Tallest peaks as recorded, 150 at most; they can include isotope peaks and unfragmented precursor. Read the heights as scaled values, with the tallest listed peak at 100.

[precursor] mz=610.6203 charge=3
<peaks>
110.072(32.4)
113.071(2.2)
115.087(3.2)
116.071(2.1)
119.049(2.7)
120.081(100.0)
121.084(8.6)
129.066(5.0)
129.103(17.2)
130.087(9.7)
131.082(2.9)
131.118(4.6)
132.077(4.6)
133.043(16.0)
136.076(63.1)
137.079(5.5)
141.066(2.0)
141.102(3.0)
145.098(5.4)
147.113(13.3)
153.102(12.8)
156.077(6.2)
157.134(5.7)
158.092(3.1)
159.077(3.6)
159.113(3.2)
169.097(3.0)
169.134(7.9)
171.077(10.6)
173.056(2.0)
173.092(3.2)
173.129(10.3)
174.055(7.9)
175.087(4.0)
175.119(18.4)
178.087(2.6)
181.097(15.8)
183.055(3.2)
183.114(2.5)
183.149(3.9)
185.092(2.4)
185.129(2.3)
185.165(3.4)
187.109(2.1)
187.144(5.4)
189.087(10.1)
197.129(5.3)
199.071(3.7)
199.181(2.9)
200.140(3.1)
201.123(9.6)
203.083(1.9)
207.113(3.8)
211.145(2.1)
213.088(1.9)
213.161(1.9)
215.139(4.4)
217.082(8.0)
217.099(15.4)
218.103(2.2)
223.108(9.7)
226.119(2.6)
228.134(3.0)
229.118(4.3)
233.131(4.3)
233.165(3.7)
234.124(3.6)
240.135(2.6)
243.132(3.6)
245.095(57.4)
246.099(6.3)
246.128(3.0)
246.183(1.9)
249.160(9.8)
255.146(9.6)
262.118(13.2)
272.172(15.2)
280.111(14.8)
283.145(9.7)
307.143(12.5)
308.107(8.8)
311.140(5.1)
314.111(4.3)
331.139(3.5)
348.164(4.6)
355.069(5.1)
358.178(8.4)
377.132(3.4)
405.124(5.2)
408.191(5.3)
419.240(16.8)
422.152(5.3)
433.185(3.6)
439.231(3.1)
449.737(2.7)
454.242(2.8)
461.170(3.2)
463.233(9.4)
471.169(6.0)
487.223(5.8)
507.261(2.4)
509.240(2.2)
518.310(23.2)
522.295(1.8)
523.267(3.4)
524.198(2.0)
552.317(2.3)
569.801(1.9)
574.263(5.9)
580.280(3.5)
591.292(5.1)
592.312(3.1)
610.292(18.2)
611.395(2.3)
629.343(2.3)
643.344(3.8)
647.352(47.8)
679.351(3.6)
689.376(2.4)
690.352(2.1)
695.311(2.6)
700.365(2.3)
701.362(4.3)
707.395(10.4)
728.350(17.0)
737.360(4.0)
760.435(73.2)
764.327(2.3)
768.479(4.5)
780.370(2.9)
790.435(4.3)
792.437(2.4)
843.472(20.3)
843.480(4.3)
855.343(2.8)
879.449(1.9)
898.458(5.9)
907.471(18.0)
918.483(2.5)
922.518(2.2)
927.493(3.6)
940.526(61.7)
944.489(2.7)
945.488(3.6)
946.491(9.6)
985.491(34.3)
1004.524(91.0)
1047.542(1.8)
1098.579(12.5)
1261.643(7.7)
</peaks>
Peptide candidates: {"FNC[Carbamidomethyl]FYLSGLHQGVC[Carbamidomethyl]K": "very strong"}
PTMs: carbamidomethylation on C3 and carbamidomethylation on C14 | Precursor mass error: +0.1 ppm | Bond coverage: 11 of 14 | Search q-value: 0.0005 | Organism: Spodoptera frugiperda | Order not shown by the fragments: F1-N2, G8-L9, G12-V13
Explained peaks:
147.11: y1
307.14: y2
463.23: y4
591.29: y5
728.35: y6
898.46: y8
449.74: y8 2+
985.49: y9
1098.58: y10
1261.64: y11
262.12: b2
422.15: b3
129.10: y1-H2O
130.09: y1-NH3
574.26: y5-NH3
245.10: b2-NH3
405.12: b3-NH3
234.12: a2
471.17: internal C[Carbamidomethyl]FY
110.07: imm(H)
120.08: imm(F)
133.04: imm(C(cam))
136.08: imm(Y)
121.08: imm(F) 13C
137.08: imm(Y) 13C
246.10: b2-NH3 13C

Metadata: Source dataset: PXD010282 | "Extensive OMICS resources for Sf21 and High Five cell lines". Organisms in this study: Spodoptera frugiperda and Trichoplusia ni. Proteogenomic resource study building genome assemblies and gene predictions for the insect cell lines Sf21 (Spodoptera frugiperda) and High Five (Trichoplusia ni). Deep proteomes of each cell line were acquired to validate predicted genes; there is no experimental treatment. Recorded for this sample: strain: Sf21; material: cells; extract: tryptic peptides, high pH reversed-phase prefractionated; method: MaxQuant Andromeda peak list, HCD FTMS. The proteins had been digested by trypsin. Processing: isotope clusters collapsed and converted to charge 1; other peaks left as measured.